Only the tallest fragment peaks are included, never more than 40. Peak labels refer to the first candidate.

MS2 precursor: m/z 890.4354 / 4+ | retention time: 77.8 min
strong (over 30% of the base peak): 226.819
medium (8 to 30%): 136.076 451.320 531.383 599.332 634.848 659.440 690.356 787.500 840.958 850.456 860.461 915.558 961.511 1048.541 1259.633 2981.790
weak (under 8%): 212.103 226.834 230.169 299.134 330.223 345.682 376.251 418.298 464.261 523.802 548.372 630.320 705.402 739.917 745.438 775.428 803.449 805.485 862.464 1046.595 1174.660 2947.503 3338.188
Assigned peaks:
ion	m/z
y4	464.26
y6 +PE	690.36
y6^2	345.68
y8 +GL	860.46
y9 +T	961.51
y10 +S	1048.54
y12 +PN	1259.63
y12^2	630.32
b1 +[TMTpro]-L	418.30
b2 +L	531.38
b3 +Q	659.44
b4 +Q	787.50
b5 +Q	915.56
b6 +M	1046.60
b7 +Q	1174.66
int PN	212.10
int PNS	299.13
imm Y	136.08
Assignment: [TMTpro]-LLQQQMQGQQQEDYGGYPNSTGLPEAAFR [very strong, 99%]
Modified residues: a TMTpro tag on the N-terminus
Theoretical neutral mass: 3557.7170 Da
Error: -1.3 ppm
Bond coverage: 13 of 28
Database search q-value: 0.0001
Protein: Protein BatD (batD, Q6MJI6)
Location: 180-208
Organism: Bdellovibrio bacteriovorus
Order taken from the database: G8-Y17, P18-N19, G22-L23, P24-E25, A26-R29

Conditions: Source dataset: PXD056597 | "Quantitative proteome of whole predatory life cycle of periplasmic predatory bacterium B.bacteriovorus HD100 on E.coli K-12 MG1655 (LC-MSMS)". The specimen is from Bdellovibrio bacteriovorus HD100. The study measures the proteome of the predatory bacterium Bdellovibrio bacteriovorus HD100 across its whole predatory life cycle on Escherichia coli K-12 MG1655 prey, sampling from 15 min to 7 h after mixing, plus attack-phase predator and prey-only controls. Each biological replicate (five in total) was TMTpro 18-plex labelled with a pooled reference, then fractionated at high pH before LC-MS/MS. Proteins were subjected to digestion with trypsin. Tandem mass spectra were obtained on Orbitrap Fusion Lumos.